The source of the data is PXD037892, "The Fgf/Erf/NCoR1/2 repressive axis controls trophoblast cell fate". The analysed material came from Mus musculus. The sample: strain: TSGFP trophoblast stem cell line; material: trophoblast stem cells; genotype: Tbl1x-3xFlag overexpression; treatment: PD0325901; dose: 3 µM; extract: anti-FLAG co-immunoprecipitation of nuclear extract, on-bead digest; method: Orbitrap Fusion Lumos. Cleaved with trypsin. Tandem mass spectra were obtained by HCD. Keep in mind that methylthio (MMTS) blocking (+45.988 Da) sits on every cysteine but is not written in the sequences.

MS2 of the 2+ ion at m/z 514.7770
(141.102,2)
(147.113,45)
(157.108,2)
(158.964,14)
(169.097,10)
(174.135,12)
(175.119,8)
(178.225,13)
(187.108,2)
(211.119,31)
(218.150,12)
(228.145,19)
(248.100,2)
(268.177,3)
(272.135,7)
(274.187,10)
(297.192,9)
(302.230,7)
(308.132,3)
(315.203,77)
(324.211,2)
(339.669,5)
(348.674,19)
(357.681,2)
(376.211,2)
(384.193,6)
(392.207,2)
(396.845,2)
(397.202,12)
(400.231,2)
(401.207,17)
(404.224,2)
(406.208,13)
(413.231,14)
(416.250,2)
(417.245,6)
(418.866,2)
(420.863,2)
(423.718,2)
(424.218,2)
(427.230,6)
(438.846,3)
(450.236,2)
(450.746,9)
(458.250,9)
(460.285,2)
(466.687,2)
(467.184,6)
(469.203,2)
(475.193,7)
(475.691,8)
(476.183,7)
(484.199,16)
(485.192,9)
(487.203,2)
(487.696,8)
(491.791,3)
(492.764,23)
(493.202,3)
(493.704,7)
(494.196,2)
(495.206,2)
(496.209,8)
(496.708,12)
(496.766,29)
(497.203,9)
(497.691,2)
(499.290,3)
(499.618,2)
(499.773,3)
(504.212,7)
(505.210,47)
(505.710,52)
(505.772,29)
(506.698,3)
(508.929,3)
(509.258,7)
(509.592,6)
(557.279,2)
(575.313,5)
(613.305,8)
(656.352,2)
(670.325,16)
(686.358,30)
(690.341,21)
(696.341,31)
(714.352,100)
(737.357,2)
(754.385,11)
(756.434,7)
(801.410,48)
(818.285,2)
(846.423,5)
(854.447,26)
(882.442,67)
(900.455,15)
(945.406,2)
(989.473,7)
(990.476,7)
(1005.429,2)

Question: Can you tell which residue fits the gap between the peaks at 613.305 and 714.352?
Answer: Observed difference: 101.047. Matching residue: threonine (T). Residue mass: 101.048.

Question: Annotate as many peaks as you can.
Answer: b8 = 714.352; y3 = 315.203; b10 = 882.442; y9 = 801.410; y1 = 147.113; b2-NH3 = 211.119; b8-H2O = 696.341; a8 = 686.358; p-H2O^2 = 505.772; a10 = 854.447; b2 = 228.145; b8-H2O^2 = 348.674; y9^2 = 401.207; b9^2 = 406.208; y2 = 218.150; b9-H2O^2 = 397.202; int PA = 169.097; y3-H2O = 297.192; b7 = 613.305; y4 = 416.250; b8^2 = 357.681; int PA-CO = 141.102; y9-H2O^2 = 392.207

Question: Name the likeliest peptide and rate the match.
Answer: ARPGSGSTPAK (confidence 95%)

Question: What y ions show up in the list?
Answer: y1, y2, y3, y4 and y9.

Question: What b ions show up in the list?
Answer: b2, b7, b8, b9 and b10.